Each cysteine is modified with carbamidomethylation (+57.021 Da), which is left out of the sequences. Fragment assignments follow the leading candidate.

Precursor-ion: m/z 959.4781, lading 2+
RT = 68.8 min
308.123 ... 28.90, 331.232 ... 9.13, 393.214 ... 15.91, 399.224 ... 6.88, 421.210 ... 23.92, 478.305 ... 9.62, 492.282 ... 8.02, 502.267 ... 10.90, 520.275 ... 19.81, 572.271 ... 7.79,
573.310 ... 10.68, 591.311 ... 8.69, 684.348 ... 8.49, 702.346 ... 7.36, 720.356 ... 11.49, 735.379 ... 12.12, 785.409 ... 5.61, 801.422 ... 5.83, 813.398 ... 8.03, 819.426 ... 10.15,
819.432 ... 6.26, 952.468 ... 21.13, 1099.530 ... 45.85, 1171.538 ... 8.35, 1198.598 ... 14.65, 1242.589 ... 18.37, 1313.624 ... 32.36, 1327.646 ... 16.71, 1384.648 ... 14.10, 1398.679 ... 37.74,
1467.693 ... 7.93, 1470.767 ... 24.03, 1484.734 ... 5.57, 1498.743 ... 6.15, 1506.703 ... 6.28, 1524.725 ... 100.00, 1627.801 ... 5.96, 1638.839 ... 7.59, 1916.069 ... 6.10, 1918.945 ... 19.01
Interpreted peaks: 331.232 (y3+), 478.305 (y4+), 952.468 (y8+), 1099.530 (y9+), 1198.598 (y10+), 1327.646 (y11+), 1398.679 (y12+), 308.123 (b3+), 421.210 (b4+), 520.275 (b5+), 591.311 (b6+), 720.356 (b7+), 819.426 (b8+), 502.267 (b5-H2O+), 573.310 (b6-H2O+), 702.346 (b7-H2O+), 801.422 (b8-H2O+), 393.214 (a4+), 492.282 (a5+), 399.224 (int(VAEV))
Interpretation: SYGLVAEVFSEEEFALK [0.99]
Modified residues: none
Molecular formula: C89H132N18O29
Matched intensity: 51%
Backbone bonds with an ion: 9 of 16
Neutral mass: 1916.942 Da
Residues whose order the peaks leave open: S1-G3, S10-E13, A15-K17

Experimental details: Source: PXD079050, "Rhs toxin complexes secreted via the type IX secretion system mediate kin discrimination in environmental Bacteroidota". The sample was obtained from Chryseobacterium nematophagum. Experimental condition: material: culture supernatant (secreted proteins); time: overnight culture; extract: TCA precipitation. Enzymatic digestion was performed using trypsin. Instrument for these spectra: timsTOF HT.